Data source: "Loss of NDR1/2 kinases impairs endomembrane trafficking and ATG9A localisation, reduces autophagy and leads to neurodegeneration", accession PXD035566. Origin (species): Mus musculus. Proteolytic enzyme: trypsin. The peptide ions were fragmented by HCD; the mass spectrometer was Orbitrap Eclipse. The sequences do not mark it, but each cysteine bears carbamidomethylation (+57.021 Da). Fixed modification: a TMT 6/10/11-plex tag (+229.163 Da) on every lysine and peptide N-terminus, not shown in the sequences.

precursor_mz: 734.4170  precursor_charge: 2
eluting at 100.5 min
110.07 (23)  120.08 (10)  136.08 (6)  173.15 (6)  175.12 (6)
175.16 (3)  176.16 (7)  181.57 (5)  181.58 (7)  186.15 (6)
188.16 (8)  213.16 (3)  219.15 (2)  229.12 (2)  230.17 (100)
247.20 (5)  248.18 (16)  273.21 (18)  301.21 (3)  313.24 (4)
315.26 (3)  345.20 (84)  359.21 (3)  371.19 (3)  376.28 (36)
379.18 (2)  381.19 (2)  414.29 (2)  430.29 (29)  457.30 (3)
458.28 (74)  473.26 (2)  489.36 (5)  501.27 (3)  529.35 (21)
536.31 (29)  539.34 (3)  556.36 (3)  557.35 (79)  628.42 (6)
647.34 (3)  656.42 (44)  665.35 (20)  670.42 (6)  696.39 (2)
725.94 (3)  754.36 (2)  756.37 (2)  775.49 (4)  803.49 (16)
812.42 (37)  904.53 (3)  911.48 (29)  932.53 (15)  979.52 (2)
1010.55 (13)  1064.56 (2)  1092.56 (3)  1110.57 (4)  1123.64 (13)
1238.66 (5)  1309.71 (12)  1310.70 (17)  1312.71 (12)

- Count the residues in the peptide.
  Peptide length = 8 residues.

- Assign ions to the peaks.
  376.28 y1 | 536.31 y2 | 665.35 y3 | 812.42 y4 | 911.48 y5 | 1010.55 y6 | 1123.64 y7 | 345.20 b1 | 458.28 b2 | 557.35 b3 | 656.42 b4 | 803.49 b5 | 932.53 b6 | 1092.56 b7 | 647.34 y3-H2O | 539.34 b3-H2O | 430.29 a2 | 529.35 a3 | 628.42 a4 | 775.49 a5 | 904.53 a6 | 1064.56 a7 | 213.16 LV internal | 120.08 Imm-F | 230.17 whole tag

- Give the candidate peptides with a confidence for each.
  DLVVFECK (confidence 99%)

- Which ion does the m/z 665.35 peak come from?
  m/z 665.35 = y3; the last 3 residues (ECK), charge 1+.

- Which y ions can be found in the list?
  y1, y2, y3, y4, y5, y6 and y7.

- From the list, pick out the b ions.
  b1, b2, b3, b4, b5, b6 and b7.